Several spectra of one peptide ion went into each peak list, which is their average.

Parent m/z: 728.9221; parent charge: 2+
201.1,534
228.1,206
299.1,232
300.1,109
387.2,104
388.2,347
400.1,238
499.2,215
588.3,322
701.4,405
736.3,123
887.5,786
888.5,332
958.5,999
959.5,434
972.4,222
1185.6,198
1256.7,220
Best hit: VTANLASVIAEAGIK - 99%
Calculated mass: 1455.8297 Da; Share of listed intensity explained: 83%; Backbone bonds with an ion: 7 of 14; Order taken from the database: V1-T2, N4-L5, S7-V8, A10-E11, A12-K15
Identified fragments: 201.1 b_2, 299.1 y_3-H2O, 388.2 y_4, 499.2 b_5, 588.3 y_6, 701.4 y_7, 887.5 y_9, 888.5 y_9 iso1, 958.5 y_10, 959.5 y_10 iso1, 1185.6 y_12, 1256.7 y_13

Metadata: Species of origin: Zea mays. Fragmentation by HCD. The fragment scans are low resolution (about ±0.5 m/z).